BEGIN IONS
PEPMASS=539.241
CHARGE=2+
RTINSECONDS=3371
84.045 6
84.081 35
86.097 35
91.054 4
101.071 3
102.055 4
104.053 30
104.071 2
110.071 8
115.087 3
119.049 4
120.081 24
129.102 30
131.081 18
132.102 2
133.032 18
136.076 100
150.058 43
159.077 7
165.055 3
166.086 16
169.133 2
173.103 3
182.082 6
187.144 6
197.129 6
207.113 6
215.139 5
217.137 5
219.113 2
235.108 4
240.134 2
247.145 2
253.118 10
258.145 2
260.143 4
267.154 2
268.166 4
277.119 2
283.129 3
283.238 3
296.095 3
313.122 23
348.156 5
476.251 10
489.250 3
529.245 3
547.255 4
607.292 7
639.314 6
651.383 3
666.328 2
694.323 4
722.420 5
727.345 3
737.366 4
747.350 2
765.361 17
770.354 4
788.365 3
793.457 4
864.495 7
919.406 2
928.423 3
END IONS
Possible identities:
- SAMKEFAYM | 99%
Elemental formula: C48H72N10O14S2; Calculated monoisotopic mass: 1076.4671 Da; Share of listed intensity explained: 63%; Backbone bonds with an ion: 6 of 8; Protein match: Serine/threonine-protein kinase RIO2 (RIOK2, Q9BVS4); Protein positions: 157-165; Protein's organism: Homo sapiens; Measured neutral mass: 1076.467 Da; Residues whose order the peaks leave open: S1-A2, K4-E5
Marked peaks: imm(Y) at 136.076; y1 at 150.058; imm(K-NH3) at 84.081; imm(M) at 104.053; imm(F) at 120.081; y2 at 313.122; a2 at 131.081; b7 at 765.361; int(KEFA) at 476.251; b2 at 159.077; int(AY-CO) at 207.113; imm(E-H2O) at 84.045; int(EFA) at 348.156; b6 at 694.323; a7 at 737.366; int(AY) at 235.108; imm(E) at 102.055; int(MK) at 260.143; y6-H2O at 770.354; b5 at 547.255; b5-H2O at 529.245; b8 at 928.423; y6 at 788.365; y7 at 919.406; int(KE) at 258.145; b7-H2O at 747.350; int(FA) at 219.113; a6 at 666.328; int(EF) at 277.119; int(KE-H2O) at 240.134
Probably mixed in: LTAAAYRVTL (2+), giving y1 at 132.102; b2 at 215.139; y5 at 651.383; y6 at 722.420; y7 at 793.457; y8 at 864.495

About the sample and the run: The study covers Homo sapiens and Human immunodeficiency virus 1. These are peptides measured without any protease digest. Instrument = Q Exactive HF.